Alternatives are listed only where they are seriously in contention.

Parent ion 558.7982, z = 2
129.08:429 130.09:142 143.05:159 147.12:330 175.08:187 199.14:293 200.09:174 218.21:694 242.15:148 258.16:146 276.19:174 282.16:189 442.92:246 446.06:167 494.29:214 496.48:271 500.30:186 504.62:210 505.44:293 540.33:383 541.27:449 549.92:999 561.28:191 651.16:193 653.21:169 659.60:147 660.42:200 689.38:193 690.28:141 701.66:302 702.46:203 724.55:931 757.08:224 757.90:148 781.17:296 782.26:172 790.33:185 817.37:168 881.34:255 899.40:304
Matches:
* EGIQKDLDAK - 0.99
PTMs: none
Theoretical neutral mass: 1115.5823 Da
Precursor error: -0.4 ppm
Backbone bonds with an ion: 6 of 9
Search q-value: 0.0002
From protein: Nucleoprotein TPR (Tpr, F6ZDS4)
Protein's organism: Mus musculus
Fragment ions:
129.08 429 y1-H2O
130.09 142 ?
143.05 159 ?
147.12 330 y1
175.08 187 ?
199.14 293 ?
200.09 174 ?
218.21 694 y2
242.15 148 ?
258.16 146 ?
276.19 174 ?
282.16 189 b3-H2O
442.92 246 ?
446.06 167 ?
494.29 214 y9++
496.48 271 ?
500.30 186 ?
504.62 210 ?
505.44 293 ?
540.33 383 ?
541.27 449 ?
549.92 999 p-H2O++
561.28 191 y5
651.16 193 ?
653.21 169 ?
659.60 147 ?
660.42 200 ?
689.38 193 y6
690.28 141 ?
701.66 302 ?
702.46 203 ?
724.55 931 ?
757.08 224 ?
757.90 148 ?
781.17 296 ?
782.26 172 ?
790.33 185 ?
817.37 168 y7
881.34 255 b8-H2O
899.40 304 b8

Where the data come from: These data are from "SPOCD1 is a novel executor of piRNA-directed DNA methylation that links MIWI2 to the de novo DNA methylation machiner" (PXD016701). The origin of the sample is Mus musculus. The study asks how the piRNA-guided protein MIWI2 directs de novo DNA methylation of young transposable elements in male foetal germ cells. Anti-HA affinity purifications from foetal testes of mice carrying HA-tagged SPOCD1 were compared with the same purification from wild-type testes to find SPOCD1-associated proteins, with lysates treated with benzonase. The sample: material: foetal testis; time: embryonic day 16.5; genotype: Spocd1 HA-tagged (Spocd1HA/+); treatment: benzonase; extract: anti-HA immunoprecipitation. The sample was digested using trypsin. The instrument was Orbitrap Fusion Lumos, and the fragmentation method was HCD. Fragment m/z values are accurate only to about 0.5.